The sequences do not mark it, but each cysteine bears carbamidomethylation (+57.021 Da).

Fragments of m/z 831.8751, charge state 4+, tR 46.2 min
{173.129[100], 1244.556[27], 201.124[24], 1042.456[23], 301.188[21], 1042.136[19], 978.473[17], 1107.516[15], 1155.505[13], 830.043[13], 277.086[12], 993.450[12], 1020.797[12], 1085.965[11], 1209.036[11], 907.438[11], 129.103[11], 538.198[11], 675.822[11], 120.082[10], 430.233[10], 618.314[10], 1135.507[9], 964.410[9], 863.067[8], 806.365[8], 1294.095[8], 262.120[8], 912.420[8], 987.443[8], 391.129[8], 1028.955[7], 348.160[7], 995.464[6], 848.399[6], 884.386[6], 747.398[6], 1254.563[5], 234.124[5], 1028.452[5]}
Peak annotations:
ion	m/z
y3	301.188
y4	430.233
y7	747.398
y8	907.438
y9	978.473
y10	1107.516
y11 2+	618.314
y12 2+	675.822
y16 2+	884.386
y17 2+	964.410
y18 2+	1028.452
y19 2+	1085.965
y20 2+	1135.507
y21 2+	1209.036
y21 3+	806.365
y22 2+	1244.556
y22 3+	830.043
y23 2+	1294.095
y23 3+	863.067
y27 3+	1042.136
b2	201.124
b3	348.160
y1-H2O	129.103
a2	173.129
int. NF-CO	234.124
int. NF	262.120
int. M(ox)E	277.086
int. M(ox)EN	391.129
int. M(ox)ENF	538.198
imm(F)	120.082
y18 2+ M+1	1028.955
Leading candidate: TVM(ox)ENFVAFVDKCCAADDKEACFAVEGPK
Probability correct: 99%
Alternatives: -
Modified residues: oxidation on M3; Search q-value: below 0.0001; Organism: Bos taurus; Precursor neutral mass: 3323.471 Da; Order taken from the database: T1-V2, E4-F6, C14-D17, F23-V25, G27-K29

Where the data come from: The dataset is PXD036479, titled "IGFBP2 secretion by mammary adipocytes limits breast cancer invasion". organism=Homo sapiens. Conditions of this sample: material: conditioned medium; extract: GFP-trap immunoprecipitation after DTBP cross-linking. Protease for the digest: trypsin. Run on Q Exactive HF, fragmented with HCD.